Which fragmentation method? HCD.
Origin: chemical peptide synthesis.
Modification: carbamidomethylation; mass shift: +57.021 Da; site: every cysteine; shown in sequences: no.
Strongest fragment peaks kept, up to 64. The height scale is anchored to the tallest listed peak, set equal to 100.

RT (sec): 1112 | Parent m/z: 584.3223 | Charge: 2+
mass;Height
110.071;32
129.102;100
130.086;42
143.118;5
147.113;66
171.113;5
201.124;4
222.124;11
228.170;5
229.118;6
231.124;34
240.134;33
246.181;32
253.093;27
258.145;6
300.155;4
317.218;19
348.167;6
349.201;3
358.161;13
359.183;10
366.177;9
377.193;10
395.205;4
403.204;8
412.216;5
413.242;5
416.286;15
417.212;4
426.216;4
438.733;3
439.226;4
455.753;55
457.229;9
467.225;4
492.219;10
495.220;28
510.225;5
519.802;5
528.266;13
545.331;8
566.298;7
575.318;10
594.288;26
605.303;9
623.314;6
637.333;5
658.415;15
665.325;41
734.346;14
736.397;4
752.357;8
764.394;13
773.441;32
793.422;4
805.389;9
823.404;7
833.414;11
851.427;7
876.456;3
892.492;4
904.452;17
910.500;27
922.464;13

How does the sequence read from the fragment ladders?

With a charge of 2+, the precursor at m/z 584.3223 amounts to 1166.630 Da as a neutral molecule.

y ladder as read from the C-terminus, with water plus a proton (19.018) as the base:
y1 147.113: +128.095 = K
y2 246.181: +99.068 = V
y3 317.218: +71.037 = A
y4 416.286: +99.068 = V
y5 545.331: +129.045 = E
y6 658.415: +113.084 = L/I
y7 773.441: +115.026 = D
y8 910.500: +137.059 = H
MH+ exceeds the last y ion by 257.14, corresponding to a gap that fits E + K, or R + T (order open)

The b ladder begins at 1.007 (a proton) and is read from the N-terminus:
b2 258.145: +257.138 = a gap that fits E + K, or R + T (order open)
b3 395.205: +137.060 = H
b5 623.314: +228.109 = a gap that fits D + L/I, or E + V, or M + P (order open)
b6 752.357: +129.043 = E
b7 851.427: +99.070 = V
b8 922.464: +71.037 = A
Gap between the last b ion and the whole peptide (MH+, less water): 227.16 = a gap that fits K + V (order open)

The steps fix <257.138>HDLEVAVK, where a mass stands for residues that they leave open. Leu and Ile weigh the same, so both are written L.

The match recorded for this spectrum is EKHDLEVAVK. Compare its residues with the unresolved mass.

- EK: calculated 257.138, observed 257.138
Peptide mass: 1166.630 Da (calculated).

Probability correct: 0.99
Fragment matches: y1-H2O = 129.102, y1 = 147.113, y8++ = 455.753, y1-NH3 = 130.086, b2-H2O = 240.134, H immonium = 110.071, y7 = 773.441, y2 = 246.181, int(HDLE) = 495.220, int(HD) = 253.093, y8 = 910.500, y3 = 317.218, b8-H2O = 904.452, y6 = 658.415, y4 = 416.286, b6-H2O = 734.346, int(DLE) = 358.161, b8 = 922.464, b7-H2O = 833.414, b4-H2O = 492.219, p-H2O++ = 575.318, b3-H2O = 377.193, int(HDL) = 366.177, int(DLEV) = 457.229, b5-H2O = 605.303, b6 = 752.357, y5 = 545.331, b7 = 851.427, int(DL) = 229.118, b2 = 258.145, b5 = 623.314, y2-H2O = 228.170, int(VA) = 171.113, int(VA-CO) = 143.118, y9++ = 519.802, int(LEVA) = 413.242, b7-H2O++ = 417.212, b7++ = 426.216, int(EVA) = 300.155, int(DL-CO) = 201.124, b3 = 395.205, y8-H2O = 892.492